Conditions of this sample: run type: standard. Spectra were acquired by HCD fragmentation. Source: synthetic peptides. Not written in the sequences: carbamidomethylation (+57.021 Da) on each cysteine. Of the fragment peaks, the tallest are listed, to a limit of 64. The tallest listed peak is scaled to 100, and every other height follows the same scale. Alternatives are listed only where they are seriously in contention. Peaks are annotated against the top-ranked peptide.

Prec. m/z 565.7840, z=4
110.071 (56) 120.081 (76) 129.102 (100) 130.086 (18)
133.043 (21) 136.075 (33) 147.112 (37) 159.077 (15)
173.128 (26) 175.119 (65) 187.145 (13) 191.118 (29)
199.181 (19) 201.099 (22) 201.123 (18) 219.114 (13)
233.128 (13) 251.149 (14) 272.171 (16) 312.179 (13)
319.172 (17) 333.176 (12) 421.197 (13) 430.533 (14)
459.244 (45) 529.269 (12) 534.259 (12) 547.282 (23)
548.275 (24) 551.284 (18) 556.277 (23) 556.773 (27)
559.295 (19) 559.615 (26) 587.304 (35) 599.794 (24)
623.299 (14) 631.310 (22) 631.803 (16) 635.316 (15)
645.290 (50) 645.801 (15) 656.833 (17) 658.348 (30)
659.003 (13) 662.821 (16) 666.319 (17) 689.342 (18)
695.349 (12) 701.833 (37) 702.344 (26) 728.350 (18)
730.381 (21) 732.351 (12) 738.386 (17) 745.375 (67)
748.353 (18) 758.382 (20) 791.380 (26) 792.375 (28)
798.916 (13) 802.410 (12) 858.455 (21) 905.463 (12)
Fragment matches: y1 +R (175.119), y2 +H (312.179), y3 +F (459.244), y4 +Q (587.304), y5 +A (658.348), y6 +S (745.375), y7 +L (858.455), b2 +AS (159.077), b7 (792.375), b8 +I (905.463), b11²⁺ +SHC (645.290), b11³⁺ (430.533), b12²⁺ +L (701.833), b13²⁺ +L (758.382), y6-NH3 (728.350), b10-H2O²⁺ (556.277), b10-NH3²⁺ (556.773), int. IS-CO (173.128), int. IS (201.123), int. HI (251.149), Imm-H (110.071), Imm-F (120.081), Imm-C(cam) (133.043)
What it could be: {"ASQPRDHISHCLLSAQFHR": "near certain, 99%"}
Mods: only the fixed ones; Molecular formula: C96H150N34O28S; Monoisotopic mass: 2259.1080 Da; Order not shown by the fragments: A1-S2, Q3-H7, S9-C11